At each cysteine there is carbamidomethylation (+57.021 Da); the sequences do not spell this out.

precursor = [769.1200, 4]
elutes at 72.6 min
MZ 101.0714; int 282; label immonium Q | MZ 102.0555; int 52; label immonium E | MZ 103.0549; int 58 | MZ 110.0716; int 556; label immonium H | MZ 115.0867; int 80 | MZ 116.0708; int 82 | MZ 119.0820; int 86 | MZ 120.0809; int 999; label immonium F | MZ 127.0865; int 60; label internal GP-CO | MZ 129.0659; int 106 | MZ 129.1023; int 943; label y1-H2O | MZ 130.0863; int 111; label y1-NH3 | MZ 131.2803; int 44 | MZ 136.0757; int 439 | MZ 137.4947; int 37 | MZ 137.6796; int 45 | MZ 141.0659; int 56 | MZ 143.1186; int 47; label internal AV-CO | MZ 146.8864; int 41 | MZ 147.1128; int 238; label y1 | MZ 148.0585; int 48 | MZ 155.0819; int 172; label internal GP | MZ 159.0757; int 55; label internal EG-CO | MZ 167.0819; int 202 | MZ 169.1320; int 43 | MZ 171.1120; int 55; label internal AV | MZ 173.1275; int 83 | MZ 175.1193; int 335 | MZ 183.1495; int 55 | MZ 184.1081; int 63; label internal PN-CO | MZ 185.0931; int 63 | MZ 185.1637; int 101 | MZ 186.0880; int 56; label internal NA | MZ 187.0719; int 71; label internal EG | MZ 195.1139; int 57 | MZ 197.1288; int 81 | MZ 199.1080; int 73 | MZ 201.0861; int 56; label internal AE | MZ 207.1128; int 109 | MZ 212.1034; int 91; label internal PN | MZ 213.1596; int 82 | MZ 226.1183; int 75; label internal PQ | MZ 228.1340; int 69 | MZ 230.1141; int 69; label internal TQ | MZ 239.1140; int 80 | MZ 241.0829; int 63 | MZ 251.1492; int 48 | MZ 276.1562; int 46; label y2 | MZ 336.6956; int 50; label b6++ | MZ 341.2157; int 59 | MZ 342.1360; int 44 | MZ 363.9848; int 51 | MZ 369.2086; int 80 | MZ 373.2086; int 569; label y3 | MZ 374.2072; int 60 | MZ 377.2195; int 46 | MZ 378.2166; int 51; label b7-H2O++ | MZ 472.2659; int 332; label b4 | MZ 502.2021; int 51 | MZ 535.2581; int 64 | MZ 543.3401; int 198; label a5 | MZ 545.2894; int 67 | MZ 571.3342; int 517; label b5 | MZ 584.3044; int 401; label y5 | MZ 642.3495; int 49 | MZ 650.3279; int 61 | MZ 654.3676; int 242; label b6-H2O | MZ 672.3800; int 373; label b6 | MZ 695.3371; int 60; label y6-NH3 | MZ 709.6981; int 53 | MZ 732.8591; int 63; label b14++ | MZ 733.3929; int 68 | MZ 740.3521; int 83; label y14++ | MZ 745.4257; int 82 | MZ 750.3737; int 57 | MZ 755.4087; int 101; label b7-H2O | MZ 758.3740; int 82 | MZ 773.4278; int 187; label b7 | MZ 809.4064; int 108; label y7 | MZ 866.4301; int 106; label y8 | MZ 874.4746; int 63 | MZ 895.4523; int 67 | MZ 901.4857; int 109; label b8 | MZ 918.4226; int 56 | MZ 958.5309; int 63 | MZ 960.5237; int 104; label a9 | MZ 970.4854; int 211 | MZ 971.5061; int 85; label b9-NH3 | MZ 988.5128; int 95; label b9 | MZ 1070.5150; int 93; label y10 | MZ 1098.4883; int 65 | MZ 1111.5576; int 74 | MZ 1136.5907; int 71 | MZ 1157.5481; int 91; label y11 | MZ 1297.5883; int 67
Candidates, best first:
1. RPFAVTTQSFGSNAEGQHSGFGPQPNPEK at M+1 | very likely, 90%
Mods: none; Molecular formula: C134H198N40O44; Calculated monoisotopic mass: 3071.4486 Da; Intensity explained: 65%; Bonds covered: 16 of 28; Taxon: Homo sapiens; Residues the ladder does not order: R1-A4, F10-A14, G16-H18, G20-F21, P23-Q24, P25-N26

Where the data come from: The sample was obtained from Homo sapiens. Recorded for this sample: material: primary fibroblasts; treatment: untreated control; extract: nuclear protein fraction; method: LC-MS/MS Q Exactive, data-dependent, label-free. Proteins were digested with trypsin. Fragmentation was done with HCD.